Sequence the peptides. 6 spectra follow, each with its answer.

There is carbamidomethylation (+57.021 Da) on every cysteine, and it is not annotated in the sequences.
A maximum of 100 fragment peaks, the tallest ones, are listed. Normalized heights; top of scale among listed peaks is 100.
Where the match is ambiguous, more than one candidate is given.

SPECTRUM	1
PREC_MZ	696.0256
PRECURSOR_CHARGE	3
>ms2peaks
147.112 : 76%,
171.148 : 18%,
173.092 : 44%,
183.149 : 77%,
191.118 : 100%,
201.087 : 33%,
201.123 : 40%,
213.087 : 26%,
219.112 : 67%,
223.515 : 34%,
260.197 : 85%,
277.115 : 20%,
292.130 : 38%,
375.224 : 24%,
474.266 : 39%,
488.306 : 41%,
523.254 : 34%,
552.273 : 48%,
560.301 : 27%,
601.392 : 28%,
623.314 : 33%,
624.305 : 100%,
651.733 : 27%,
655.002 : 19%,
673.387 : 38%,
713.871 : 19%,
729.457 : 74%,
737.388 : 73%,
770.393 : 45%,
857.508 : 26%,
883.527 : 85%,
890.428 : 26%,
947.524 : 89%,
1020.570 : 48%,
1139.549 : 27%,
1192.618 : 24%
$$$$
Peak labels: 147.112 y1 +K, 523.254 y4 +TQM[Oxidation], 624.305 y5 +T, 737.388 y6 +L, 947.524 y8 +PL, 474.266 y8++, 219.112 b2 +FA, 623.314 b5 +FEK, 770.393 b6 +F, 1139.549 b10, 560.301 y5-CH4SO, 673.387 y6-CH4SO, 883.527 y8-CH4SO, 191.118 a2
Candidate sequences: {"FAFEKFPGSQPLLTTQM[Oxidation]K": 0.90}
Molecular formula: C97H148N22O27S
Monoisotopic mass: 2085.0605 Da
Mass error: -2.6 ppm
Order taken from the database: F1-A2, F3-K5, P7-Q10, P11-L12, T15-M17

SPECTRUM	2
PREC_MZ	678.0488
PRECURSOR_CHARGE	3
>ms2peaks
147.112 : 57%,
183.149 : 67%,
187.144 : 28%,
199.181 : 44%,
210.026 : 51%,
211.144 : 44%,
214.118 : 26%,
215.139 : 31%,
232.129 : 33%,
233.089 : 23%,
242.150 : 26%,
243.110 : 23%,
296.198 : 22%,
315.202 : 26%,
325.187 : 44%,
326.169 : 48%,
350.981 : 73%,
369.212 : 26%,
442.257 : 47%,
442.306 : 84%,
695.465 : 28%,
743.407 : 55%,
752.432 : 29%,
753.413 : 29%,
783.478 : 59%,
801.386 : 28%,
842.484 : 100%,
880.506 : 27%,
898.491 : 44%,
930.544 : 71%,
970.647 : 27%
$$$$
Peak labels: 147.112 y1 +K, 442.306 y4 +PVV, 783.478 y8, 930.544 y9 +F, 743.407 b7, 842.484 b8 +V, 199.181 a2, 243.110 int. GGQ, 296.198 int. VPV, 325.187 int. QVP
Candidate sequences: {"ILLQM[Oxidation]GAVLM[Oxidation]FGGQVPVVK": 0.90}
Molecular formula: C93H158N22O24S2
Monoisotopic mass: 2031.1261 Da
Mass error: -0.7 ppm
Order taken from the database: I1-A7, L9-M10, G12-V15, P16-V18

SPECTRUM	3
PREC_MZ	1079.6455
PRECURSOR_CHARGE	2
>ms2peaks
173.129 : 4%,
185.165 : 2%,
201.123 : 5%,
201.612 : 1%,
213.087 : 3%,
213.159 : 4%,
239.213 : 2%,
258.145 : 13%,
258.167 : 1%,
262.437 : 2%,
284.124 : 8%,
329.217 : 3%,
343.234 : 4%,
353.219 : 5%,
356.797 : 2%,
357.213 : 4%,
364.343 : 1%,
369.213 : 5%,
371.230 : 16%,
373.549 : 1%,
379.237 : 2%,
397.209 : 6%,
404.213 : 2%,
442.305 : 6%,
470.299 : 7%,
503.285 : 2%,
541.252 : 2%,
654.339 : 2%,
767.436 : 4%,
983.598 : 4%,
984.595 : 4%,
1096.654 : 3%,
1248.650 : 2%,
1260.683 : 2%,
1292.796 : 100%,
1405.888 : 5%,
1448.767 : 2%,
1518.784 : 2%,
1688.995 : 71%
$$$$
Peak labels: 983.598 y9, 1096.654 y10 +I, 1292.796 y12 +PV, 1405.888 y13 +I, 1688.995 y16 +PDA, 213.159 b2 +IV, 371.230 b4 +TG, 470.299 b5 +V, 353.219 b4-H2O, 185.165 a2, 343.234 a4, 442.305 a5, 173.129 int. VT-CO, 201.123 int. VT, 213.087 int. PD, 258.145 int. VTG, 284.124 int. PDA, 357.213 int. VTGV, 397.209 int. PDAI, 984.595 y9 isotope
Candidate sequences: {"IVTGVPDAIPVIGSPLVELLR": 0.90}
Molecular formula: C100H172N24O28
Monoisotopic mass: 2157.2773 Da
Mass error: -0.4 ppm
Source protein: Cytochrome b6 (petB, P56773)
Order taken from the database: I1-V2, T3-G4, P6-A8, P10-V11, G13-R21

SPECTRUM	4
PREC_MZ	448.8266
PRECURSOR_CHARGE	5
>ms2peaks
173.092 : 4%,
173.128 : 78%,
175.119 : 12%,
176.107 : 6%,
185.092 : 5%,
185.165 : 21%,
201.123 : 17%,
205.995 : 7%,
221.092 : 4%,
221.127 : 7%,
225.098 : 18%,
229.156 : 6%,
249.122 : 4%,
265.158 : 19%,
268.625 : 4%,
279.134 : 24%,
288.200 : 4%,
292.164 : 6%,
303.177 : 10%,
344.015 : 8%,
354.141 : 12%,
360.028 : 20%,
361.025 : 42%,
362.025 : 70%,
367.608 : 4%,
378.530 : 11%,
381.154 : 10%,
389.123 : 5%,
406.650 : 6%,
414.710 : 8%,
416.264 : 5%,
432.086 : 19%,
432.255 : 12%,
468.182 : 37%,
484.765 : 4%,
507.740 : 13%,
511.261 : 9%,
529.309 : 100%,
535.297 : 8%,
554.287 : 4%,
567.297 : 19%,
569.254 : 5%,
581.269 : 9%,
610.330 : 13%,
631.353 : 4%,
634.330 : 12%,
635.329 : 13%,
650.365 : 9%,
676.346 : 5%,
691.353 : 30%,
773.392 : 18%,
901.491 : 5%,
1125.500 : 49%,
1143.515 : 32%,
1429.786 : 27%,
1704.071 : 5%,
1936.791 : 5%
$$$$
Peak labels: 175.119 y1 +R, 432.255 y4 +SLG, 529.309 y5 +P, 265.158 y5++, 631.353 y11++, 1429.786 y13 +PA, 225.098 b2 +SH, 354.141 b3 +E, 468.182 b4 +N, 581.269 b5 +I, 381.154 int. HEN, 511.261 int. PARAD, 610.330 int. PARADV
Candidate sequences: {"SHENIDDPARADVYKPSLGR": 0.90}
Molecular formula: C95H150N30O33
Monoisotopic mass: 2239.0982 Da
Mass error: -0.7 ppm
Order taken from the database: S1-H2, P8-A9, R10-K15, S17-G19

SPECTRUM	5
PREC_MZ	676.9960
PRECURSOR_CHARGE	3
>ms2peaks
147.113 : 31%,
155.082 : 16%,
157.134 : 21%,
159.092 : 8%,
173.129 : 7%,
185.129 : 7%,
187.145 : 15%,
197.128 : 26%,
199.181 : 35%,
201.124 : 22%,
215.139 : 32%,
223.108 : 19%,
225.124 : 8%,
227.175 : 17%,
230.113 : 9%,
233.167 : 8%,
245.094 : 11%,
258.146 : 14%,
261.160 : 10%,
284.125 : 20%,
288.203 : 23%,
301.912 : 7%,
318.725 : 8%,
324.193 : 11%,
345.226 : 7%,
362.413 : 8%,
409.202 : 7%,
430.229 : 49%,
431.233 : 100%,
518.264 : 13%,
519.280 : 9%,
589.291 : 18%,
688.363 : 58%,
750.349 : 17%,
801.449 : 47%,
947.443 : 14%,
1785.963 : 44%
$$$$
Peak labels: 147.113 y1 +K, 589.291 y6, 688.363 y7 +V, 801.449 y8 +I, 227.175 b2 +LL, 519.280 b4 +YE, 750.349 b6 +CA, 199.181 a2
Candidate sequences: {"LLYECAPM[Oxidation]SFIVEQAGGK": 0.90}
Molecular formula: C90H141N21O28S2
Monoisotopic mass: 2027.9696 Da
Mass error: -1.7 ppm
Order taken from the database: Y3-E4, C5-A6, P7-F10, E13-G17

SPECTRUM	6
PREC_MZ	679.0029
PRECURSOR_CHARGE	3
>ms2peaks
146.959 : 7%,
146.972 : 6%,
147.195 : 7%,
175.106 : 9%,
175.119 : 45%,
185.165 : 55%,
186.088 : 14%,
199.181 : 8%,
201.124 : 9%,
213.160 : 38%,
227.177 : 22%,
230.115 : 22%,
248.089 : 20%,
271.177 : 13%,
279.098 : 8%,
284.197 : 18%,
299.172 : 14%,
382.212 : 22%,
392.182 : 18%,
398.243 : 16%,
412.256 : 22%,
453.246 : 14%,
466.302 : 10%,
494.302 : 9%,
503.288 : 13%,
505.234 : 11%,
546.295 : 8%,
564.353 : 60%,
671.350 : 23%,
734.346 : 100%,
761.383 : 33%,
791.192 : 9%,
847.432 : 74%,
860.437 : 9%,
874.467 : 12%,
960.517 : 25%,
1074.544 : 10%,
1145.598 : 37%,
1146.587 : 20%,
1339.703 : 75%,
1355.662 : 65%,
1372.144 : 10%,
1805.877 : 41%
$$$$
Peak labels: 175.119 y1 +R, 761.383 y6, 874.467 y7 +I, 1146.587 y10 +NSA, 1805.877 y16, 230.115 b2 +TQ
Candidate sequences: {"TQSELDSKNSAIEELNTR": 0.90}
Molecular formula: C82H139N25O35
Monoisotopic mass: 2033.9865 Da
Mass error: +0.2 ppm
Order taken from the database: T1-Q2, S3-K8, N9-A11, E13-T17

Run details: Biological source: Arabidopsis thaliana. Recorded for this sample: material: seedlings; time: 14 days; extract: anti-GFP co-immunoprecipitate. The digestion used trypsin. Analysis was carried out on Q Exactive. Multiply charged fragments may be listed at their singly charged m/z, since the data were charge-deconvoluted.